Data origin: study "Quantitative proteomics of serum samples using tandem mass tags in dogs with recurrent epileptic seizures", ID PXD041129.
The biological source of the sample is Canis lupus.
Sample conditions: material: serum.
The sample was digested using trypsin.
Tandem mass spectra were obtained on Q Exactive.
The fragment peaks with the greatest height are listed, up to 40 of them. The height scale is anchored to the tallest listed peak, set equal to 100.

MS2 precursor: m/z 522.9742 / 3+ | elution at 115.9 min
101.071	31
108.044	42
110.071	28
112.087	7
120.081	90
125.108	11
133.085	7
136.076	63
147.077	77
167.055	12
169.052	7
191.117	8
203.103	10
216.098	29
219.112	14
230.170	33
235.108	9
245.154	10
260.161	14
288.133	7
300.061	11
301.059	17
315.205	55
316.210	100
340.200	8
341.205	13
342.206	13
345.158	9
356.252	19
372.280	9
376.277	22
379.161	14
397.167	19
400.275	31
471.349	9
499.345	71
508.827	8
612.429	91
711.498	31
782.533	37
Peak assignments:
ion	m/z
Imm-Q	101.071
Imm-F	120.081
Imm-Y	136.076
y1	147.077
internal AF-CO	191.117
internal SQ	216.098
internal AF	219.112
whole tag	230.170
internal FS	235.108
y2	260.161
a2	372.280
internal SQY	379.161
b2	400.275
a3	471.349
b3	499.345
b4	612.429
b5	711.498
b6	782.533
Leading candidate: (+229.16)-GLVLVAFSQYLQ (confidence 99%)
PTMs: a TMT 6/10/11-plex tag on the N-terminus
Formula: C72[13C]4H120N15[15N]O19
Precursor error: -0.8 ppm
Explained intensity: 60%
Backbone bonds with an ion: 7 of 11
Protein match: Albumin (ALB, P49822)
Position in protein: 45-56
Neutral mass: 1565.901 Da
Peptide ends: one end was not made by the enzyme
Residues whose order the peaks leave open: G1-L2, F7-Y10